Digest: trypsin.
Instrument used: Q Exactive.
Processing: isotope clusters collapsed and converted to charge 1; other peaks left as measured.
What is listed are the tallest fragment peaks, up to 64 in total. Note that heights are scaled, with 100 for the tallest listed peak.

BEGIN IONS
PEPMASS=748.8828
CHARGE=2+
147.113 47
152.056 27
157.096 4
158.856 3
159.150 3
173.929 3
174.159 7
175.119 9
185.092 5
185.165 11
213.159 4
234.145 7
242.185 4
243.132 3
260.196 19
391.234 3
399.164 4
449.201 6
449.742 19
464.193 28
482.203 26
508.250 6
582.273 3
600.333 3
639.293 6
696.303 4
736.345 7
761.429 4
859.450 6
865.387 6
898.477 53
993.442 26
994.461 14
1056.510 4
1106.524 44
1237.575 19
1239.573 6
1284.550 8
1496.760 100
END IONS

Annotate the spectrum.
147.113 [y1], 260.196 [y2], 391.234 [y3], 761.429 [y6], 898.477 [y7], 449.742 [y7²⁺], 600.333 [y10²⁺], 399.164 [b3], 736.345 [b6], 865.387 [b7], 993.442 [b8], 1106.524 [b9], 1237.575 [b10], 242.185 [y2-H2O], 482.203 [b4-H2O], 1496.760 [p], 508.250 [internal-HEQI]

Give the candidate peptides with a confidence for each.
(-17.03)-QWTTVHEQIMIK
Confidence: high